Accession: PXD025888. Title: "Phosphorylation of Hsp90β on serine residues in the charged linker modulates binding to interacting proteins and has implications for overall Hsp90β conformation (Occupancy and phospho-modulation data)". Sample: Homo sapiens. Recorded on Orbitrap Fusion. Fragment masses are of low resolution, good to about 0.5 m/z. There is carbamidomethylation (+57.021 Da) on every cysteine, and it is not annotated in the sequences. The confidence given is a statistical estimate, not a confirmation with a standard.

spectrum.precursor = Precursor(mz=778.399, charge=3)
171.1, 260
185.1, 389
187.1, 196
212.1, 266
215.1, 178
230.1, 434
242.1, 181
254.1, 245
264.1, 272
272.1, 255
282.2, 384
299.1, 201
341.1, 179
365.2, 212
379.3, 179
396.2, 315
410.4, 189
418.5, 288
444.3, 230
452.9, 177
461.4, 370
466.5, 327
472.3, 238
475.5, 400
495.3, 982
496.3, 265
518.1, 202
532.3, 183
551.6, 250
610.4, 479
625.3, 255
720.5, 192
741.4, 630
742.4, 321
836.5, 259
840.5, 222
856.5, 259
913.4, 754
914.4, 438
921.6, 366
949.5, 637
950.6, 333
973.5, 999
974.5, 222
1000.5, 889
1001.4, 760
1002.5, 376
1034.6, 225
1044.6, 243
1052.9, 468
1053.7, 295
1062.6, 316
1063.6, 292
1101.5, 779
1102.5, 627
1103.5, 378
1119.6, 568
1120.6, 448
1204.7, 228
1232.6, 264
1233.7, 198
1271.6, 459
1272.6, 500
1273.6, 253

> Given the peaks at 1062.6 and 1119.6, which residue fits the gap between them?
They sit 57.0 apart, and that matches glycine (G) (residue mass 57.0).

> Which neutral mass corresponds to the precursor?
First m/z − 1.00728, then × 3: 2332.175 Da.

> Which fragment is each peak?
| m/z | ion |
|---|---|
| 185.1 | y1 |
| 212.1 | b2-H2O |
| 230.1 | b2 |
| 264.1 | y2-H2O |
| 282.2 | y2 |
| 379.3 | y3-NH3 |
| 396.2 | y3 |
| 475.5 | b8^2 |
| 495.3 | y4 |
| 496.3 | y4 isotope |
| 532.3 | b9^2 |
| 551.6 | y10^2 or b10-H2O^2 |
| 610.4 | y5 |
| 625.3 | b5 |
| 741.4 | y6 |
| 742.4 | y6 isotope |
| 836.5 | b7 |
| 856.5 | y7 |
| 913.4 | y8 |
| 914.4 | y8 isotope |
| 949.5 | b8 |
| 950.6 | b8 isotope |
| 1000.5 | y9 |
| 1034.6 | a9 |
| 1044.6 | b9-H2O |
| 1052.9 | y19^2 |
| 1062.6 | b9 |
| 1101.5 | y10 |
| 1102.5 | y10 isotope |
| 1119.6 | b10 |
| 1120.6 | b10 isotope |
| 1232.6 | b11 |
| 1233.7 | b11 isotope |
| 1271.6 | y12 |

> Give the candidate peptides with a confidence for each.
TQTQR[Label:13C(6)15N(4)]PNLIGLTSGDMDVNPR[Label:13C(6)15N(4)] (near certain, 99%)

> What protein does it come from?
RNA-binding protein 27 (RBM27, Q9P2N5), residues 511 to 531.

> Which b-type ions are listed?
b2, b5, b7, b8, b9, b10 and b11.